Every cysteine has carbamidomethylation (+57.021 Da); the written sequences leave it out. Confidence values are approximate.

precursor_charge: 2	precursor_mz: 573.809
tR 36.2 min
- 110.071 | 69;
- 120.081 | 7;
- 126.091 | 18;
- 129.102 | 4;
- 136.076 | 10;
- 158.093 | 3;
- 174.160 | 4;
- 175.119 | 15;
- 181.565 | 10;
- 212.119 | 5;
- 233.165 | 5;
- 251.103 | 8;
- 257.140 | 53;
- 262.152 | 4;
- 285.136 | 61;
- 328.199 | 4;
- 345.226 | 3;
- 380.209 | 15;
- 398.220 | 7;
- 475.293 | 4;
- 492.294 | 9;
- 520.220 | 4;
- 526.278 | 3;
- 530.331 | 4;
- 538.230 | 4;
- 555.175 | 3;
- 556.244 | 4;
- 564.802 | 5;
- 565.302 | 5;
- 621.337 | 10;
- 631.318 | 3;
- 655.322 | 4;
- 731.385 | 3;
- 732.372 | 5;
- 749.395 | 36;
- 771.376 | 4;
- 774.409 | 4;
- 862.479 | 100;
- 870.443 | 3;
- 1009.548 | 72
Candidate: HFIQEFK[+42.0106]R (confident, 99%)
Termini: one end was not made by the enzyme
Residues the ladder does not order: none
Interpreted peaks:
- 110.071 | 69 immonium H;
- 120.081 | 7 immonium F;
- 126.091 | 18 immonium K(ac)-NH3;
- 129.102 | 4 n/a;
- 136.076 | 10 n/a;
- 158.093 | 3 y1-NH3;
- 174.160 | 4 n/a;
- 175.119 | 15 y1;
- 181.565 | 10 n/a;
- 212.119 | 5 n/a;
- 233.165 | 5 n/a;
- 251.103 | 8 n/a;
- 257.140 | 53 a2;
- 262.152 | 4 n/a;
- 285.136 | 61 b2;
- 328.199 | 4 y2-NH3;
- 345.226 | 3 y2;
- 380.209 | 15 b3-H2O;
- 398.220 | 7 b3;
- 475.293 | 4 n/a;
- 492.294 | 9 y3;
- 520.220 | 4 n/a;
- 526.278 | 3 b4;
- 530.331 | 4 n/a;
- 538.230 | 4 n/a;
- 555.175 | 3 n/a;
- 556.244 | 4 n/a;
- 564.802 | 5 precursor-H2O^2+;
- 565.302 | 5 precursor-H2O^2+ M+1;
- 621.337 | 10 y4;
- 631.318 | 3 n/a;
- 655.322 | 4 b5;
- 731.385 | 3 y5-H2O;
- 732.372 | 5 y5-NH3;
- 749.395 | 36 y5;
- 771.376 | 4 n/a;
- 774.409 | 4 n/a;
- 862.479 | 100 y6;
- 870.443 | 3 n/a;
- 1009.548 | 72 y7

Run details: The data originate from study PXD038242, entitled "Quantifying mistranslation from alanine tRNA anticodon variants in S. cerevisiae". Organism of origin: Saccharomyces cerevisiae. Sample conditions: material: cells; medium: medium lacking leucine and uracil. Digestion enzyme: trypsin. Acquisition: HCD on Orbitrap Eclipse.